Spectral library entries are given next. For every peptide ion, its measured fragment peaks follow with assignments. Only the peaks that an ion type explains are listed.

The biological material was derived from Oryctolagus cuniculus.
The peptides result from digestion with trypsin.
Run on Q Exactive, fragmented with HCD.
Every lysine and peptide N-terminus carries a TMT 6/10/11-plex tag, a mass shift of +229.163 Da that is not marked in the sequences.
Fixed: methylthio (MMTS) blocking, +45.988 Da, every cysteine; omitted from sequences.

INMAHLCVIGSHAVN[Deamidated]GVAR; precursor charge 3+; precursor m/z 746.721
```
110.072[1.00] = immonium H
175.119[0.22] = y1
230.170[0.17] = cleaved tag
258.146[0.08] = int IGS
398.720[0.46] = b5(2+)
402.246[0.43] = y4
455.263[0.32] = b6(2+)
517.272[0.17] = y5
529.759[0.14] = b7(2+)
588.338[0.16] = b3
659.376[0.51] = b4
968.483[0.11] = y10
1081.572[0.10] = y11
```
Confidence: 99%

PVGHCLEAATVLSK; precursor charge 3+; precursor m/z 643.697
```
110.072[0.60] = immonium H
230.170[0.63] = cleaved tag
310.689[1.00] = b4(2+)
385.188[0.99] = b5(2+)
463.307[0.60] = y2
483.312[0.39] = b3
506.250[0.59] = b7(2+)
541.769[0.58] = b8(2+)
576.391[0.94] = y3
620.371[0.27] = b4
776.507[0.30] = y5
```
Confidence: 99%

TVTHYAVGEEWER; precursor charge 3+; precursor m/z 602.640
```
110.072[1.00] = immonium H
136.076[0.55] = immonium Y
158.093[0.06] = y1-17
159.092[0.05] = immonium W
175.119[0.18] = y1
230.170[0.15] = cleaved tag
325.694[0.08] = b4-18(2+)
331.218[0.05] = b1
334.699[0.20] = b4(2+)
416.229[0.06] = b5(2+)
430.285[0.10] = b2
451.749[0.07] = b6(2+)
490.241[0.07] = y3
513.322[0.16] = b3-18
531.333[0.43] = b3
619.284[0.06] = y4
640.395[0.08] = a4
668.394[0.08] = b4
805.346[0.09] = y6
904.418[0.12] = y7
975.449[0.13] = y8
1138.511[0.07] = y9
```
Confidence: 99%